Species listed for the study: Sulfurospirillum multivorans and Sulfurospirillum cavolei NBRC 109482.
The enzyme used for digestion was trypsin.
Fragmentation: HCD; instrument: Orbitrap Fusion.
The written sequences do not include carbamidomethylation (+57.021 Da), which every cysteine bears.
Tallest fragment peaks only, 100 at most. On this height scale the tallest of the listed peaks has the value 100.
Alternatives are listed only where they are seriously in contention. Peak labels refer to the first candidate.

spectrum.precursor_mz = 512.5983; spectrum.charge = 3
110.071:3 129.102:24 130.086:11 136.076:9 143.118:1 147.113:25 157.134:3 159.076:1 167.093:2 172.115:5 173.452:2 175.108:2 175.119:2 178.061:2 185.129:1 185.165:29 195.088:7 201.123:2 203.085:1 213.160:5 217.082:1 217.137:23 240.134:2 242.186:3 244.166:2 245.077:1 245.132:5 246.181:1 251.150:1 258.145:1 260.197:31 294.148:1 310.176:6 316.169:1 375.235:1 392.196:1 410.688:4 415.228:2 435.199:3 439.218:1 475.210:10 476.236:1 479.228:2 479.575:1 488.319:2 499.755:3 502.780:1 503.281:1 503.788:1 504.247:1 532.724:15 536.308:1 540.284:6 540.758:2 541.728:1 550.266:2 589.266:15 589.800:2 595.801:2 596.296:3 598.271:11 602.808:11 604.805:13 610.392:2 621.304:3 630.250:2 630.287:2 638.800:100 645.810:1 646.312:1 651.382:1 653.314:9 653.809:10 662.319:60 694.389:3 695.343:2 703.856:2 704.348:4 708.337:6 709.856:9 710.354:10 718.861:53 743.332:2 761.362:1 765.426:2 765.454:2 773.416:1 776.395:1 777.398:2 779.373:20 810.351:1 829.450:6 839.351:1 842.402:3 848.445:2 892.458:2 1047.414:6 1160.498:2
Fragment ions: 129.102 y1-H2O+, 130.086 y1-NH3+, 136.076 Imm-Y, 147.113 y1+, 185.165 a2+, 213.160 b2+, 217.082 internal-DE-CO, 242.186 y2-H2O+, 245.077 internal-DE, 260.197 y2+, 310.176 b3-H2O+, 435.199 internal-DRY, 439.218 b4-H2O+, 479.575 y11+++, 499.755 b8++, 540.284 y8++, 595.801 y9-H2O++, 596.296 y9-NH3++, 604.805 y9++, 630.287 b10-NH3++, 638.800 b10++, 653.314 y10-H2O++, 653.809 y10-NH3++, 662.319 y10++, 694.389 y5+, 695.343 b11++, 709.856 y11-H2O++, 710.354 b6-NH3+, 718.861 y11++, 842.402 b7+
Best match: VIDENRDRYDIK 99%
Modifications: none; Molecular formula: C65H106N20O23; Precursor error: -0.6 ppm; Bonds covered: 8 of 11; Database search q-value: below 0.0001; Taxon: Sulfurospirillum multivorans; Neutral mass: 1534.773 Da; Residues the ladder does not order: N5-D7, Y9-D10
Likely also present: MIASAASNMK/2 at m/z 512.25, with 245.132 b2+, 316.169 b3+, 392.196 y3+, 479.228 y4+, 550.266 y5+, 621.304 y6+, 708.337 y7+, 779.373 y8+, 892.458 y9+